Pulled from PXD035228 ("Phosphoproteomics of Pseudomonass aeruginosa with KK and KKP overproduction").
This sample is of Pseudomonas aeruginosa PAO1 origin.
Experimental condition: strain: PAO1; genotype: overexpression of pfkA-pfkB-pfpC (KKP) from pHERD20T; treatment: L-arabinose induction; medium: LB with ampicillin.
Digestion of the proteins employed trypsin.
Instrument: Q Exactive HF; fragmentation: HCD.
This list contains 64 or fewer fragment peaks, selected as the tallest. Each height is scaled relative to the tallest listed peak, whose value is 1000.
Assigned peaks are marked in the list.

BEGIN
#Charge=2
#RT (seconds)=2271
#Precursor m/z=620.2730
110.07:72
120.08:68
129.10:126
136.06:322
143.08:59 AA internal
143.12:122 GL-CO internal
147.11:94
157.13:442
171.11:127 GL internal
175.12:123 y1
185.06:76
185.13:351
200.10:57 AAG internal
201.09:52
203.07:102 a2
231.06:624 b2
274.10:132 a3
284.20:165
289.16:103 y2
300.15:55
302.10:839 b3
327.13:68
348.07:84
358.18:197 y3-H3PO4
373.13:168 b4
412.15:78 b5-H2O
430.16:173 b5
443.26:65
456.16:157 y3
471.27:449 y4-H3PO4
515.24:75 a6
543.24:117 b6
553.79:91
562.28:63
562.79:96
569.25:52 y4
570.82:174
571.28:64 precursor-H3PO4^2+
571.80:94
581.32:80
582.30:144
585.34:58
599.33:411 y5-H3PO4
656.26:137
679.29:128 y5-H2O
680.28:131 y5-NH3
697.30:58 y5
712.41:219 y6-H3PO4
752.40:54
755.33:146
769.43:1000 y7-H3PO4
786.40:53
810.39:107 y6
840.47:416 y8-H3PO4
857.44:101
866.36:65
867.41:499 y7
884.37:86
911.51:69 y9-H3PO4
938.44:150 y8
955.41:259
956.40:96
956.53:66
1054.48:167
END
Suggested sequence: DDAAGLQIS(ph)NR
Estimated probability: 0.99
Next best: -
Mass error: +1.8 ppm | Explained intensity: 63% | Cleavages seen: 9 of 10 | Protein: B-type flagellin (fliC, P72151) | Position in protein: 43-53 | Organism: Pseudomonas aeruginosa | Observed mass: 1238.531 Da